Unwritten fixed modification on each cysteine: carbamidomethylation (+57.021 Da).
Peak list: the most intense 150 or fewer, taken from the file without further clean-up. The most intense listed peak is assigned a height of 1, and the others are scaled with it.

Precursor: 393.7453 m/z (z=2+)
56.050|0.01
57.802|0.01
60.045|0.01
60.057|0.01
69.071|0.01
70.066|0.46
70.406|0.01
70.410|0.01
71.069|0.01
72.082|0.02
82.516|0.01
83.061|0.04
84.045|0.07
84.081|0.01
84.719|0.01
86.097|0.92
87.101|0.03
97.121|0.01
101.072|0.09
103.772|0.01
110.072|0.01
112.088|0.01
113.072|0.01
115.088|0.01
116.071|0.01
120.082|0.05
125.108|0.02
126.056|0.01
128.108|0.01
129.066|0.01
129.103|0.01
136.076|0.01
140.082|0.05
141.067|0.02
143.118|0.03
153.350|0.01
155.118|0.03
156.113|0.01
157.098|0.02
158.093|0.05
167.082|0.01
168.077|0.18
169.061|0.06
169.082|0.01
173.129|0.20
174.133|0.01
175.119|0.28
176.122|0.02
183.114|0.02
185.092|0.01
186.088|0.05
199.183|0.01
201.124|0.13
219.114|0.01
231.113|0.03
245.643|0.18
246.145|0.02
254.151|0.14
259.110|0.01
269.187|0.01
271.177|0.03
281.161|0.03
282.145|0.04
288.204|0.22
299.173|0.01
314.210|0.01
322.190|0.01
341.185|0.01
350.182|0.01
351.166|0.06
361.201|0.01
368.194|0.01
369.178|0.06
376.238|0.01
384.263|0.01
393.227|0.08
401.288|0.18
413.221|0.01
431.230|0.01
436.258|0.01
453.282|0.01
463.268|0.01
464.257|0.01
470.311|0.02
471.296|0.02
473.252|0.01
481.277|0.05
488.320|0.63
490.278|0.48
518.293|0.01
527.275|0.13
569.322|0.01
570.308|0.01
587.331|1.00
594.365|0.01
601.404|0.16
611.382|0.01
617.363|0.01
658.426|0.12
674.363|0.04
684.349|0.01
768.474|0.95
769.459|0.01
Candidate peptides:
  QGISLIR 99%
Calculated monoisotopic mass: 785.4759 Da; Error: +0.1 ppm; Intensity explained: 47%; Cleavages seen: 6 of 6; Protein's organism: Enterobacter cloacae; Residues the ladder does not order: none
Marked peaks: imm. S at 60.045; imm. Q-NH3 at 84.045; imm. L/I at 86.097; imm. L/I isotope at 87.101; a1 at 101.072; imm. R-NH3 at 112.088; a2 at 158.093; b2-H2O at 168.077; b2-NH3 at 169.061; b2-H2O isotope at 169.082; internal IS-CO at 173.129; internal IS-CO isotope at 174.133; y1 at 175.119; y1 isotope at 176.122; internal IS-H2O at 183.114; b2 at 186.088; internal IS at 201.124; a3 at 271.177; b3-H2O at 281.161; b3-NH3 at 282.145; y2 at 288.204; b3 at 299.173; internal ISL at 314.210; b4-H2O at 368.194; b4-NH3 at 369.178; y3-NH3 at 384.263; y3 at 401.288; y4-H2O at 470.311; y4-NH3 at 471.296; b5-H2O at 481.277; y4 at 488.320; b6-H2O at 594.365; y5 at 601.404; y6 at 658.426

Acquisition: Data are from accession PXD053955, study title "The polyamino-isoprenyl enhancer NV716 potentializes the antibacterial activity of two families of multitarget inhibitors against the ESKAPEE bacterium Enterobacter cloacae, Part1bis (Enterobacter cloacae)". The sample was obtained from Enterobacter cloacae. Conditions of this sample: strain: ATCC 23355; material: cell lysate; extract: streptavidin enrichment of click-labelled proteins. Proteolytic enzyme: trypsin. The instrument used was Q Exactive Plus. These are deconvoluted peaks, so an ion of higher charge, the precursor included, can appear at its 1+ m/z.